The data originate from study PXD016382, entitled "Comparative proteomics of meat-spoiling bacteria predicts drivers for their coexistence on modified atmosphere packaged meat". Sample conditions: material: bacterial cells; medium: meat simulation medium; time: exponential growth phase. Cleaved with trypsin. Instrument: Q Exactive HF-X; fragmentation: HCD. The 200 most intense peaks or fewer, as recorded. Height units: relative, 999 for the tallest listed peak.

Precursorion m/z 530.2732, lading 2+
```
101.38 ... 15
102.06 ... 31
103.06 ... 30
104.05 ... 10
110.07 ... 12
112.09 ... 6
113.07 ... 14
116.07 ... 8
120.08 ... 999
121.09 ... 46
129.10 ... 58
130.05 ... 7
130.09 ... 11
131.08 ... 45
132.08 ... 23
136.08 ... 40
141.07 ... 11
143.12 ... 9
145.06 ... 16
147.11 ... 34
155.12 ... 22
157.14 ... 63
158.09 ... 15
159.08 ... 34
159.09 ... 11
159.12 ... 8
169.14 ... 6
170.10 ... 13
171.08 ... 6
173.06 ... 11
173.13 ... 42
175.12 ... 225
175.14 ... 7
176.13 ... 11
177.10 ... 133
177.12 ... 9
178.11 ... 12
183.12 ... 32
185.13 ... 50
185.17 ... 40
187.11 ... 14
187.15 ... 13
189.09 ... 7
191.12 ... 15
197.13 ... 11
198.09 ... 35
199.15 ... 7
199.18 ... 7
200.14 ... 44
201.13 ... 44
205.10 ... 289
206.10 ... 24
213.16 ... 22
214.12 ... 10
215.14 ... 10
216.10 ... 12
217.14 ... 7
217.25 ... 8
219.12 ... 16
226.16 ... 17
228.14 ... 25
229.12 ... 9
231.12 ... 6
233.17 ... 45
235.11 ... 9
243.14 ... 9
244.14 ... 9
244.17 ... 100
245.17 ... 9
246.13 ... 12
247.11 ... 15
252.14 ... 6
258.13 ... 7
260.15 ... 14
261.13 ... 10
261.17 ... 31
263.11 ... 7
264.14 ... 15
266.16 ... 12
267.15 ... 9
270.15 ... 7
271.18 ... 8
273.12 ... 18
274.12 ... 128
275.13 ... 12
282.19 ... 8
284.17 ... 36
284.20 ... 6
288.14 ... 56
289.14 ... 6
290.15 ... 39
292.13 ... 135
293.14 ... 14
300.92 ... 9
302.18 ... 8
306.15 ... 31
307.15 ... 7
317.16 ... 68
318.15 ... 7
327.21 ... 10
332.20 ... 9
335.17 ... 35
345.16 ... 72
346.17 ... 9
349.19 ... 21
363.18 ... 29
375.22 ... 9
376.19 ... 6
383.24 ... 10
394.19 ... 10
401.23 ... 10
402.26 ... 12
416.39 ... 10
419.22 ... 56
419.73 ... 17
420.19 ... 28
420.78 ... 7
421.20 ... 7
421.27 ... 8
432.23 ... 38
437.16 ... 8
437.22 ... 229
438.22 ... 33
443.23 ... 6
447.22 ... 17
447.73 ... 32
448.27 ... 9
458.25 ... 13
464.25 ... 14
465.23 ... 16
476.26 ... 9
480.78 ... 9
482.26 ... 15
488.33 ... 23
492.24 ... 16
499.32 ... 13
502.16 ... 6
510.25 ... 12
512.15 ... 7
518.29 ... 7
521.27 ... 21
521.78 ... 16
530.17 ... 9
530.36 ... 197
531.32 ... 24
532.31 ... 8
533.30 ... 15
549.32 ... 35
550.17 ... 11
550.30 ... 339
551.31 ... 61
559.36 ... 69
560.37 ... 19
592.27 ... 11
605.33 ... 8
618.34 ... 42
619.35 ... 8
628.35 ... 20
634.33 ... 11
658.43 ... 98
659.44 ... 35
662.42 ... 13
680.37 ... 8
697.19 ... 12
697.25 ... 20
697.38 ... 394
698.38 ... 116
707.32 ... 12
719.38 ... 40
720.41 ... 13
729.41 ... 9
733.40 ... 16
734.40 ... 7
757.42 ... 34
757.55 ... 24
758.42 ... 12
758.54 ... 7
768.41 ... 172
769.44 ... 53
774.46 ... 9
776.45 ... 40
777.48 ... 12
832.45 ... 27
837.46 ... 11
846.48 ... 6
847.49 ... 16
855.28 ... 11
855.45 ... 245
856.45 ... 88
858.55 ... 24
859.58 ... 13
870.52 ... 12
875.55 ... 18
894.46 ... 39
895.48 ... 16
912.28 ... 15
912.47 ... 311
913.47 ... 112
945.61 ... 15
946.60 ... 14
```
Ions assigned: 112.09 [immonium R-NH3], 120.08 [immonium F], 121.09 [immonium F M+1], 131.08 [int SA-CO], 141.07 [int SA-H2O], 145.06 [int GS], 158.09 [y1-NH3+], 159.08 [int SA], 175.12 [y1+], 176.13 [y1+ M+1], 177.10 [a2+], 178.11 [a2+ M+1], 191.12 [int AF-CO], 198.09 [int GSA-H2O], 205.10 [b2+], 206.10 [b2+ M+1], 216.10 [int GSA], 219.12 [int AF], 235.11 [int FD-CO], 263.11 [int FD], 264.14 [a3+], 273.12 [y2-NH3+], 274.12 [b3-H2O+], 288.14 [int SAF-H2O], 289.14 [int SAF-H2O M+1], 290.15 [y2+], 292.13 [b3+], 306.15 [int SAF], 307.15 [int SAF M+1], 332.20 [int AFL], 345.16 [b4-H2O+], 349.19 [y5++], 376.19 [y6-NH3++], 419.22 [y7-H2O++], 420.19 [y3-NH3+], 437.22 [y3+], 438.22 [y3+ M+1], 447.73 [y8-H2O++], 550.30 [y4+], 551.31 [y4+ M+1], 697.38 [y5+], 698.38 [y5+ M+1], 768.41 [y6+], 855.45 [y7+], 856.45 [y7+ M+1], 894.46 [y8-H2O+], 912.47 [y8+], 913.47 [y8+ M+1]
Suggested sequence: FGSAFLFDR
Probability: 99%
Formula: C51H70N12O13
Backbone bonds with an ion: 8 of 8
From protein: Aminoacyltransferase FemA (KII88_02760, A0AB35FYM6)
Position in protein: 66-74
Taxon: Leuconostoc gelidum
Precursor neutral mass: 1058.532 Da
Residues whose order the peaks leave open: none
Probable co-eluting peptide: KWAIEELTSVGMPK (3+), giving 147.11 [y1+], 244.17 [y2+], 432.23 [y4+], 618.34 [y6+], 628.35 [b5+], 719.38 [y7+]